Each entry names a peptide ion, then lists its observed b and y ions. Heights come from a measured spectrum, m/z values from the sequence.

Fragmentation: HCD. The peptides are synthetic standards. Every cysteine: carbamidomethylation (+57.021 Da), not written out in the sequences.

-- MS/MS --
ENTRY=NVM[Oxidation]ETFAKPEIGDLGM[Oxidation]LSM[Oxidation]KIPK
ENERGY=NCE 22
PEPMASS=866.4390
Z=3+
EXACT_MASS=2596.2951
# m/z,abundance [%],label
147.113,10,y1+
214.119,16,b2+
244.166,100,y2+
357.250,11,y3+
361.154,17,b3+
575.322,24,y10++
591.244,12,b5+
719.412,32,y6+
830.936,24,y15++
930.502,32,y17++
1004.036,24,y18++
1054.560,34,y19++
1119.081,19,y20++
1177.576,58,b21++
1192.599,45,y21++

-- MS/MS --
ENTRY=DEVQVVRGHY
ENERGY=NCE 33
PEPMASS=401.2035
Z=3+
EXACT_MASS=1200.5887
# m/z,abundance [%],label
182.081,42,y1+
245.077,54,b2+
266.635,3,y4++
316.169,8,y5++
319.140,13,y2+
344.145,1,b3+
365.703,27,y6++
376.162,13,y3+
429.733,32,y7++
479.267,16,y8++
532.263,18,y4+
631.331,69,y5+
730.399,100,y6+
858.458,27,y7+

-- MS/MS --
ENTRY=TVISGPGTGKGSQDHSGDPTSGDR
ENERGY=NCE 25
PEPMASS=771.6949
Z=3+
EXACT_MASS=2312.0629
# m/z,abundance [%],label
175.119,15,y1+
201.123,79,b2+
314.207,18,b3+
401.239,19,b4+
514.723,14,y10++
572.237,18,y11++
632.300,61,y6+
747.327,16,y7+
755.368,14,b16++
800.851,23,y16++
804.348,16,y8+
841.392,62,b18++
891.380,14,y9+
928.412,71,y19++
956.923,57,y20++
1000.439,100,y21++
1028.439,8,y10+
1056.981,62,y22++
1143.466,16,y11+

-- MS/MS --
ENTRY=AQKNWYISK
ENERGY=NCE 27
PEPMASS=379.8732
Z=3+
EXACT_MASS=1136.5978
# m/z,abundance [%],label
147.113,35,y1+
174.118,3,y3++
200.103,15,b2+
221.624,1,b4++
234.145,100,y2+
255.650,3,y4++
314.664,4,b5++
328.198,2,b3+
347.229,80,y3+
348.689,1,y5++
396.195,2,b6++
442.241,14,b4+
452.737,2,b7++
469.758,42,y7++
496.253,2,b8++
510.292,50,y4+
533.788,6,y8++
628.320,15,b5+
696.372,17,y5+
791.383,5,b6+
810.414,29,y6+
938.509,2,y7+